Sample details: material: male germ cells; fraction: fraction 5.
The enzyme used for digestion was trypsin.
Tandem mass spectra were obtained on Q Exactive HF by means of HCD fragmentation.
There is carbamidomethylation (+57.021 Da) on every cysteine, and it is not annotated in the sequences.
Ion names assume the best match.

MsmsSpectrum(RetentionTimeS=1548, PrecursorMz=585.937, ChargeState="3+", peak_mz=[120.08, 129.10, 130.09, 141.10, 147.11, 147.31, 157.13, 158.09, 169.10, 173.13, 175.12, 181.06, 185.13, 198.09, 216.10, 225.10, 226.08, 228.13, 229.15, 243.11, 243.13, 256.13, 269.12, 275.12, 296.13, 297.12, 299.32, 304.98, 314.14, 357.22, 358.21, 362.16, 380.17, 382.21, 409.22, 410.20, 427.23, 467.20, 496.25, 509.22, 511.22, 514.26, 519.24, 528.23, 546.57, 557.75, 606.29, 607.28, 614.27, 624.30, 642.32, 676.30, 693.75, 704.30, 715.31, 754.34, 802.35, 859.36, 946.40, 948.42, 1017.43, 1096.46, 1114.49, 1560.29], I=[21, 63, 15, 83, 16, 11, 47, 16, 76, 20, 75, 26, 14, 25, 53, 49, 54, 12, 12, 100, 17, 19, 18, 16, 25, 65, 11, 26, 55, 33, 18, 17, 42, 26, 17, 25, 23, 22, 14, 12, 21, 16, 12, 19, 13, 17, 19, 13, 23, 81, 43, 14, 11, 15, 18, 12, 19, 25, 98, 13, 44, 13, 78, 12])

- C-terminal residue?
  S, that is, serine.

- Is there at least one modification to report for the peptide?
  None.

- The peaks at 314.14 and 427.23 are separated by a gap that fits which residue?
  Gap of 113.09 observed, consistent with residue mass 113.08 for leucine or isoleucine (L/I).

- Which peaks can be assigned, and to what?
  120.08 = Imm-F | 141.10 = PA-CO internal | 157.13 = AI-CO internal | 169.10 = PA internal | 185.13 = AI internal | 198.09 = SQ-H2O internal | 216.10 = SQ internal | 225.10 = b2-H2O | 226.08 = b2-NH3 | 243.11 = b2 | 256.13 = PAS internal | 275.12 = HH internal | 296.13 = b3-H2O | 297.12 = b3-NH3 | 314.14 = b3 | 362.16 = y3-H2O | 380.17 = y3 | 409.22 = b4-H2O | 410.20 = b4-NH3 | 427.23 = b4 | 467.20 = y4 | 496.25 = b5-H2O | 509.22 = y10^2+ | 514.26 = b5 | 557.75 = y11^2+ | 614.27 = y5 | 624.30 = b6-H2O | 642.32 = b6 | 715.31 = y6 | 802.35 = y7 | 859.36 = y8 | 946.40 = y9 | 1017.43 = y10 | 1096.46 = y11-H2O | 1114.49 = y11

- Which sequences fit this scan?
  {"QNAISQPASGSTFSHHS": 0.99}

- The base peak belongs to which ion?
  That's b2 at m/z 243.11, in other words the first 2 residues (QN), charge 1+.

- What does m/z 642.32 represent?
  m/z 642.32 corresponds to b6, i.e. the first 6 residues (QNAISQ), charge 1+.

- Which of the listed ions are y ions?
  y3, y4, y5, y6, y7, y8, y9, y10 and y11.